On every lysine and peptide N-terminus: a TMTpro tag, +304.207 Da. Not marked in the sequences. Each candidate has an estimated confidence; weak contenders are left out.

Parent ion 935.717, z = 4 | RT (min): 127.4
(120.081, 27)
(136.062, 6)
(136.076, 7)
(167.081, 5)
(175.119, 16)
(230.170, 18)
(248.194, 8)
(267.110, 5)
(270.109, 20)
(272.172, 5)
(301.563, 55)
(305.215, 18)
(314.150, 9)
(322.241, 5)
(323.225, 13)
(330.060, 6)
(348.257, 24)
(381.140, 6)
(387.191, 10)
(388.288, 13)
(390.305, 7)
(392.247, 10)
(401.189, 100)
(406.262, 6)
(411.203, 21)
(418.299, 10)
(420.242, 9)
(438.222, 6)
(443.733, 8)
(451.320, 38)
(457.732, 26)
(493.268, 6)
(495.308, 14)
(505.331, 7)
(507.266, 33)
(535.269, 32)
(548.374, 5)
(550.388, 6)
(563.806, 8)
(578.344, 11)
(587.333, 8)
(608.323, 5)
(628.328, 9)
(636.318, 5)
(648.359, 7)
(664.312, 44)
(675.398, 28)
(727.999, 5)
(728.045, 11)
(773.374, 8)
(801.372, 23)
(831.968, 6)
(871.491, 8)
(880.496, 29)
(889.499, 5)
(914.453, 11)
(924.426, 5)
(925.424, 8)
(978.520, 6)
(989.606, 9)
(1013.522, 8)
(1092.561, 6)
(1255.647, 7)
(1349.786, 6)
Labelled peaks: y1 +K (451.32), y2 +V (550.39), y6 (989.61), y6²⁺ (495.31), b1 +D (420.24), b2 +D (535.27), b3 +E (664.31), b4 +H (801.37), b4²⁺ (401.19), b5 +I (914.45), b5²⁺ (457.73), b6 +V (1013.52), b6²⁺ (507.27), b7²⁺ +L (563.81), b8 +E (1255.65), b8²⁺ (628.33), y8-H3PO4²⁺ (578.34), y10-H3PO4 (1349.79), y10-H3PO4²⁺ (675.40), a1 (392.25), a3 (636.32), a4 (773.37), int. EH (267.11), int. PGD (270.11), imm(F) (120.08), cleaved tag (305.22)
Assignment: DDEHIVLEPGDLFPPFS(+79.97)PPPS(+79.97)PRGEVK
Conf.: 99%
Competing matches: none
Mods: phosphorylation on S17 and phosphorylation on S21
Theoretical neutral mass: 3738.8233 Da
Explained intensity: 57%
Cleavages seen: 11 of 26
Taxon: Mus musculus
Observed mass: 3738.839 Da
Order taken from the database: P9-S21, P22-E25

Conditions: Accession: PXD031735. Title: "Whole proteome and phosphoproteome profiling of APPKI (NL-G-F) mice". Species: Mus musculus. Conditions of this sample: material: brain. The peptides result from digestion with trypsin. Data were collected with HCD fragmentation on Q Exactive HF.